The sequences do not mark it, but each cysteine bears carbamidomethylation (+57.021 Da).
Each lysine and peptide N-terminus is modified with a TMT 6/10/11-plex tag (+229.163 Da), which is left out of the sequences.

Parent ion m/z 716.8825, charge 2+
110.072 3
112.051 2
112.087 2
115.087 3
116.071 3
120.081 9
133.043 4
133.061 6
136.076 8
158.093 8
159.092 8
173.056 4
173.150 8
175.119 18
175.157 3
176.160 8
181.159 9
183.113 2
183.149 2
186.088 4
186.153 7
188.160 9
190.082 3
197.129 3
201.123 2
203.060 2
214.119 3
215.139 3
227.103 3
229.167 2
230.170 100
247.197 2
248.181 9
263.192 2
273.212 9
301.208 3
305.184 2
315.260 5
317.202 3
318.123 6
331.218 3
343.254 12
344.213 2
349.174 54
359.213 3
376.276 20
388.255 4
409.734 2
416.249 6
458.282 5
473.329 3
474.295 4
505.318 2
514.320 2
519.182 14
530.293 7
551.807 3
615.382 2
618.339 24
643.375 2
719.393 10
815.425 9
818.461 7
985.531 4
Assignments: 175.119 = y1 | 618.339 = y5 | 416.249 = b1 | 530.293 = b2 | 643.375 = b3 | 815.425 = b5 | 985.531 = b7 | 158.093 = y1-NH3 | 318.123 = y2-NH3 | 388.255 = a1 | 615.382 = a3 | 112.087 = imm. R-NH3 | 133.043 = imm. C(cam) | 159.092 = imm. W | 230.170 = whole tag
Peptide: WNLGDLGLCR
Probability correct: 0.99
Modified residues: only the fixed ones; Formula: C60[13C]4H102N17[15N]O17S; Calculated mass: 1431.7496 Da; Mass error: +0.6 ppm; Share of listed intensity explained: 41%; Bond coverage: 6 of 9

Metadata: The sample under study is from Emiliania huxleyi. The protease used was trypsin. Measured on Q Exactive HF (HCD).